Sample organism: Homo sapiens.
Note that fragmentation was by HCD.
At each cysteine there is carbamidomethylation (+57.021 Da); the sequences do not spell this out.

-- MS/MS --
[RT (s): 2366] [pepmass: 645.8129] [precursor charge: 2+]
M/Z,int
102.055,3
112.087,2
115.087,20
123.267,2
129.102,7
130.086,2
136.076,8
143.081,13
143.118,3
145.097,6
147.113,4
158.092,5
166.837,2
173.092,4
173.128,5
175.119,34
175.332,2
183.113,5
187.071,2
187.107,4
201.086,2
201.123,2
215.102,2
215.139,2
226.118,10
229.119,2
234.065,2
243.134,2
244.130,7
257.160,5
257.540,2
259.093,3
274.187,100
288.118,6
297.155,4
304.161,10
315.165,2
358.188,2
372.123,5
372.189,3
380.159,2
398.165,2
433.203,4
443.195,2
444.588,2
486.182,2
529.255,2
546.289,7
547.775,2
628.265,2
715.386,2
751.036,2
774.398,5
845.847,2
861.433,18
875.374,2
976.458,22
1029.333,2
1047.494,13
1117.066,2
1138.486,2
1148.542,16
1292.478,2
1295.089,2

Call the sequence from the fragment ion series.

In neutral form, the 2+ precursor at m/z 645.8129 has a mass of 1289.611 Da.

The y-ion series, read from the C-terminus, with a start of 19.018 (water plus a proton):
y1 175.119: +156.101 = R
y2 304.161: +129.042 = E
y3 433.203: +129.042 = E
y4 546.289: +113.086 = L/I
y6 774.398: +228.109 = a gap that could be D + L/I, or E + V, or M + P
y7 861.433: +87.035 = S
y8 976.458: +115.025 = D
y9 1047.494: +71.036 = A
y10 1148.542: +101.048 = T
Going from the last y ion to the whole peptide (MH+): 142.08 = maybe A + A

b ions, from the N-terminus, starting at a proton (1.007):
b? 143.081: +142.074 = maybe A + A
b? 244.130: +101.049 = T
b? 315.165: +71.035 = A

Together the steps give [142.074]TADS[228.109]LEER, with each open stretch written as its mass. Mass does not tell L from I, so L stands for either.

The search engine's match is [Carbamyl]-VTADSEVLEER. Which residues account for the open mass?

[Carbamyl]-V weighs 142.074, for the gap of 142.074.
EV weighs 228.111, for the gap of 228.109.
Calculated mass 1289.610 Da; observed 1289.611 Da.

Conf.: high, 99%
Fragment assignments: 175.119 (y1), 976.458 (y8), 115.087 (a1), 861.433 (y7), 1148.542 (y10), 1047.494 (y9), 143.081 (b1), 226.118 (b2-H2O), 304.161 (y2), 546.289 (y4), 244.130 (b2), 288.118 (int TAD), 145.097 (int TA-CO), 774.398 (y6), 158.092 (y1-NH3), 433.203 (y3), 173.092 (int TA), 297.155 (b3-H2O), 102.055 (E immonium), 259.093 (int EE), 187.071 (int AD), 201.123 (int EV-CO), 315.165 (b3), 215.139 (int LE-CO), 229.119 (int EV), 112.087 (R-NH3 immonium), 243.134 (int LE)